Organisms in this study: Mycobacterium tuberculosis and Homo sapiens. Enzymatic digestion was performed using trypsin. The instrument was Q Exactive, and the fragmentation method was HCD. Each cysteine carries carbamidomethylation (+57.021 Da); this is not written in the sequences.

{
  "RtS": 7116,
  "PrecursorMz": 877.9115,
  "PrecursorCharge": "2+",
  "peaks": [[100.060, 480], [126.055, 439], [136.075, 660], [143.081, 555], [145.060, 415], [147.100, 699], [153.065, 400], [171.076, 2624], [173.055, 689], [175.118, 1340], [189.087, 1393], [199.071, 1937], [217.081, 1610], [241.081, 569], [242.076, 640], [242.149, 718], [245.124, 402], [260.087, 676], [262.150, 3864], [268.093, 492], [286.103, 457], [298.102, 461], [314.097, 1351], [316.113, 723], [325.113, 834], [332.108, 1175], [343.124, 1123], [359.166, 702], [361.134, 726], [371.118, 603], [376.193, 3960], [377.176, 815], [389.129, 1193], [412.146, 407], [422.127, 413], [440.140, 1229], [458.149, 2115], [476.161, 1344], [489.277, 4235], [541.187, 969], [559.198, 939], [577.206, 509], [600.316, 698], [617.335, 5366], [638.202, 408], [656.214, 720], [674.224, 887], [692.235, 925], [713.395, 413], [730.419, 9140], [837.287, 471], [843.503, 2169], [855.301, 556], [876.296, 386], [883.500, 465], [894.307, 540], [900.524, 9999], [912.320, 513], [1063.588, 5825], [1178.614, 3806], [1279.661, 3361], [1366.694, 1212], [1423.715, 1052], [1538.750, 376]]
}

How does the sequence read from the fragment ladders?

Precursor m/z 877.9115 at 2+ works out to 1753.808 Da neutral mass.

y-ion series, C-terminus onward, starting at 19.018 (water plus a proton):
y1 175.118: +156.100 = R
y2 262.150: +87.032 = S
y3 376.193: +114.043 = N
y4 489.277: +113.084 = L/I
y5 617.335: +128.058 = Q
y6 730.419: +113.084 = L/I
y7 843.503: +113.084 = L/I
y8 900.524: +57.021 = G
y9 1063.588: +163.064 = Y
y10 1178.614: +115.026 = D
y11 1279.661: +101.047 = T
y12 1366.694: +87.033 = S
y13 1423.715: +57.021 = G
y14 1538.750: +115.035 = D
What remains between the final y ion and the whole peptide (MH+)? 216.07 = possibly D + T, or E + S (order not shown)

b series read N-terminus first; origin at a proton (1.007):
b2 217.081: +216.074 = possibly D + T, or E + S (order not shown)
b3 332.108: +115.027 = D
b4 389.129: +57.021 = G
b5 476.161: +87.032 = S
b6 577.206: +101.045 = T
b7 692.235: +115.029 = D
b8 855.301: +163.066 = Y
b9 912.320: +57.019 = G

Partial sequence: <gap 216.074>DGSTDYGLLQLNSR. Read L as L or I.

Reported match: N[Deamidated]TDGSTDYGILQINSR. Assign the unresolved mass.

N[Deamidated]T weighs 216.075, for the gap of 216.074.
Calculated mass 1753.812 Da; observed 1753.808 Da.

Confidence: high, 99%
Peak identities: 136.08 is immonium Y, 145.06 is GS internal, 173.06 is DG internal, 175.12 is y1, 189.09 is a2, 199.07 is b2-H2O, 217.08 is b2, 242.08 is DGS-H2O internal, 242.15 is LQ internal, 245.12 is y2-NH3, 260.09 is DGS internal, 262.15 is y2, 314.10 is b3-H2O, 332.11 is b3, 359.17 is y3-NH3, 361.13 is a4, 371.12 is b4-H2O, 376.19 is y3, 389.13 is b4, 458.15 is b5-H2O, 476.16 is b5, 489.28 is y4, 559.20 is b6-H2O, 577.21 is b6, 617.34 is y5, 674.22 is b7-H2O, 692.24 is b7, 713.40 is y6-NH3, 730.42 is y6, 837.29 is b8-H2O, 843.50 is y7, 855.30 is b8, 883.50 is y8-NH3, 894.31 is b9-H2O, 900.52 is y8, 912.32 is b9, 1063.59 is y9, 1178.61 is y10, 1279.66 is y11, 1366.69 is y12, 1423.72 is y13, 1538.75 is y14